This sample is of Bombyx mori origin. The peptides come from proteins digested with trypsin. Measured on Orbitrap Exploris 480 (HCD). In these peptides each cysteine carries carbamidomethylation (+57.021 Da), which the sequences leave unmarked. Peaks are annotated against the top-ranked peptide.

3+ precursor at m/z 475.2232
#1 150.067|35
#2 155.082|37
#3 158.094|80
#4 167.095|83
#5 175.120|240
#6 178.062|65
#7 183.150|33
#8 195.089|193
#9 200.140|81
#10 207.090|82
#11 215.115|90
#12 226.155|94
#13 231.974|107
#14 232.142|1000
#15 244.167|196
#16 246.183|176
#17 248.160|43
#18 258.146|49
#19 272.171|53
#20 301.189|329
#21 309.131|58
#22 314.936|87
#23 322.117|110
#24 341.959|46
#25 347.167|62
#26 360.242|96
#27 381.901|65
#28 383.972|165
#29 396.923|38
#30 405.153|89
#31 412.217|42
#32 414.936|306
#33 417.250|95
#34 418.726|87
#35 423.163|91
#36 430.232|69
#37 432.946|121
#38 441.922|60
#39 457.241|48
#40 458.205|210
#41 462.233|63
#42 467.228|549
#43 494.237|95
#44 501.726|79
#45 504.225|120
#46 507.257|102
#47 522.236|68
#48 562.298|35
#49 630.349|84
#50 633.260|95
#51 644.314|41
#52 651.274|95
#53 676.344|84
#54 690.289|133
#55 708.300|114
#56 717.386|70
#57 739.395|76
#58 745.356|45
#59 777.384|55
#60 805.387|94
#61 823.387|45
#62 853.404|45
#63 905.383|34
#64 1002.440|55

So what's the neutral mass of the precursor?
A neutral mass of 1422.648 Da follows from (m/z − 1.00728) × 3.

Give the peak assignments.
y1-NH3 158.09
y3++ 167.10
y1 175.12
b2 195.09
y2-NH3 215.12
y2 232.14
b3 309.13
y9++ 501.73
y5 507.26
y6 644.31
y7 745.36
y8 905.38
y9 1002.44

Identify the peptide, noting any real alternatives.
1. GHNLPCTHSSTGR [0.99]